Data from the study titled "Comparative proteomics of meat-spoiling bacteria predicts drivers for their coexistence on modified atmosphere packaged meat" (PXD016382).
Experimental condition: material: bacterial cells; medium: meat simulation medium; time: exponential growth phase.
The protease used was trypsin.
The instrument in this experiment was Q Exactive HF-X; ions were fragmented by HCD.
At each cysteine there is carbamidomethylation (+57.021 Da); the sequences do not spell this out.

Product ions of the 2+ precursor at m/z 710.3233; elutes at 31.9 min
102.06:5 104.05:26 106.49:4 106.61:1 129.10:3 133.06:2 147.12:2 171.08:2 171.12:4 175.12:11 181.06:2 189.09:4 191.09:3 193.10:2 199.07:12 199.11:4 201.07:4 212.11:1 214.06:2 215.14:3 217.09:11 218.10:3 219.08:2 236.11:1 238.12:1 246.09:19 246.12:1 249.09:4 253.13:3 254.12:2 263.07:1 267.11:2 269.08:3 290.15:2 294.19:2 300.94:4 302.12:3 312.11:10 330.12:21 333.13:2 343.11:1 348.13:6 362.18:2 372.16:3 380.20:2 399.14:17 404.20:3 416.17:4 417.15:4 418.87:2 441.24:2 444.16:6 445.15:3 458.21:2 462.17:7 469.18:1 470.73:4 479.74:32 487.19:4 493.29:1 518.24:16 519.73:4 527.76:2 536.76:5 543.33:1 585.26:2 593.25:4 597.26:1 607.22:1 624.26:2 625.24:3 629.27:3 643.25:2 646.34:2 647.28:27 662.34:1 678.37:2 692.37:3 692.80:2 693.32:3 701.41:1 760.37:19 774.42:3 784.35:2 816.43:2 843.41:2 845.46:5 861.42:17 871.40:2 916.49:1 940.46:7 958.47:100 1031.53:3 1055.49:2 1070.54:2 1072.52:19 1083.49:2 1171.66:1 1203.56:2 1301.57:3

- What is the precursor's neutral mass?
  1418.632 Da, found by subtracting 1.00728 from the m/z and multiplying the difference by 2.

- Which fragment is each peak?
  y1 (175.12); y2 (290.15); y3 (404.20); y4 (518.24); y5 (647.28); y6 (760.37); y7 (861.42); y8 (958.47); y8^2+ (479.74); y9 (1072.52); y9^2+ (536.76); y10 (1203.56); b2 (217.09); b3 (348.13); b4 (462.17); y5-18 (629.27); y7-18 (843.41); y8-18 (940.46); y8-18^2+ (470.73); y9-17 (1055.49); y9-18^2+ (527.76); b2-18 (199.07); b3-18 (330.12); b4-18 (444.16); b6-17 (643.25); a1 (102.06); a2 (189.09); internal PT-28 (171.12); internal SM-28 (191.09); internal PT (199.11); internal SM-18 (201.07); internal NP (212.11); internal TL (215.14); internal MN-28 (218.10); internal SM (219.08); internal MN (246.09); internal SMN (333.13); internal PTLE (441.24); Imm-M (104.05)

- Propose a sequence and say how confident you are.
  ESMNPTLENNDR
Probability correct: 99%
Next best: n/a

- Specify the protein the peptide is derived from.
  Signal peptidase I (lepB, A0A2R8A1E7, Carnobacterium divergens), residues 52 to 63.

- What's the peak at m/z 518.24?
  The annotation at m/z 518.24 is y4, which stands for the last 4 residues (NNDR), charge 1+.

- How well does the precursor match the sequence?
  The computed m/z is 710.3121; the error is therefore +15.8 ppm.